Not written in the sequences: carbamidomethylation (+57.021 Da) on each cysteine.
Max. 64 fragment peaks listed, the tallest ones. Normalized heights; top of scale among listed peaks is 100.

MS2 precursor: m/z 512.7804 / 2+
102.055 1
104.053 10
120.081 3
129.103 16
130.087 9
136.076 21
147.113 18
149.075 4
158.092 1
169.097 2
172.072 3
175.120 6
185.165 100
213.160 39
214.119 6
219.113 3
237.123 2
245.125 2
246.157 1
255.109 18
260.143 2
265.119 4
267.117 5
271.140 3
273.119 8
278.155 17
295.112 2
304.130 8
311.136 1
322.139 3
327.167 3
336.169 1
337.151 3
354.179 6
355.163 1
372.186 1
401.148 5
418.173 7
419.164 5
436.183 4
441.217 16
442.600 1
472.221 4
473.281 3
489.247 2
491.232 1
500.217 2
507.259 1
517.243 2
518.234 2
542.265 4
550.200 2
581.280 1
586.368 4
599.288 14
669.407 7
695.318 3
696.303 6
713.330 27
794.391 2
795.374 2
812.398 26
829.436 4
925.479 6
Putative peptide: VLVNGTYMK (99%)
Elemental formula: C46H77N11O13S | Precursor mass error: +3.8 ppm | Backbone bonds with an ion: 8 of 8 | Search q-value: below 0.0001 | Protein match: IMP dehydrogenase (FUT82_03890, A0A0B7H1R5) | Location: 395-403
Fragment ions:
  104.053 immonium M
  129.103 y(1)-H2O
  130.087 y(1)-NH3
  136.076 immonium Y
  147.113 y(1)
  172.072 internal-NG
  185.165 a(2)
  213.160 b(2)
  214.119 internal-VN
  237.123 internal-TY-CO
  255.109 internal-NGT-H2O
  260.143 y(2)-H2O
  265.119 internal-TY
  267.117 internal-YM-CO
  271.140 internal-VNG
  273.119 internal-NGT
  278.155 y(2)
  295.112 internal-YM
  304.130 internal-GTY-H2O
  322.139 internal-GTY
  372.186 internal-VNGT
  436.183 internal-NGTY
  441.217 y(3)
  542.265 y(4)
  581.280 y(5)-H2O
  599.288 y(5)
  695.318 y(6)-H2O
  696.303 y(6)-NH3
  713.330 y(6)
  794.391 y(7)-H2O
  795.374 y(7)-NH3
  812.398 y(7)
  925.479 y(8)

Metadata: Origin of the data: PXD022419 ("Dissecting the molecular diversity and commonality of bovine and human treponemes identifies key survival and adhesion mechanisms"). Proteins were proteolysed with trypsin. Run on Q Exactive.